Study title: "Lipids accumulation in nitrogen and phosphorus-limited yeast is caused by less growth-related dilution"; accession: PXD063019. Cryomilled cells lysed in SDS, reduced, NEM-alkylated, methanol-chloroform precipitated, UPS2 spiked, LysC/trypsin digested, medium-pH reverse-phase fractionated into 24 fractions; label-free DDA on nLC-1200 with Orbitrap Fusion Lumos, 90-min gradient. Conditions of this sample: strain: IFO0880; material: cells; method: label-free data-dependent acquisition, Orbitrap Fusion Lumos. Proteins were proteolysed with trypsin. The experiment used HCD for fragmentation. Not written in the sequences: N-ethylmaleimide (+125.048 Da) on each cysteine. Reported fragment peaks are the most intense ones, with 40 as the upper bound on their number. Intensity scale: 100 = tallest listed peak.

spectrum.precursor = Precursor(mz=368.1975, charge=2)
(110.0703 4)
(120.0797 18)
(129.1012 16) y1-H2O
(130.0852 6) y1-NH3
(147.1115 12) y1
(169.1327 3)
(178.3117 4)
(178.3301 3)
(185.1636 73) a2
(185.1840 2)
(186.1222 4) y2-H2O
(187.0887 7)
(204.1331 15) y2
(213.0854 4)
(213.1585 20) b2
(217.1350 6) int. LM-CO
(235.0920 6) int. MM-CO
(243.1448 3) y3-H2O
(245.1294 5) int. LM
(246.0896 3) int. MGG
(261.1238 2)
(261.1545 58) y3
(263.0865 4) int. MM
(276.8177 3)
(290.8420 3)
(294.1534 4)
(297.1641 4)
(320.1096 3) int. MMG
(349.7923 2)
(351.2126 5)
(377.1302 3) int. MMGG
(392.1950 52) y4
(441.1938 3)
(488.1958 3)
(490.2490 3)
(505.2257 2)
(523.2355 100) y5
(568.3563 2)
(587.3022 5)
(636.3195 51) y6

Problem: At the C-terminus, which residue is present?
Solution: K (lysine).

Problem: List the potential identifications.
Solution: VLMMGGK
Match confidence: near certain, 99%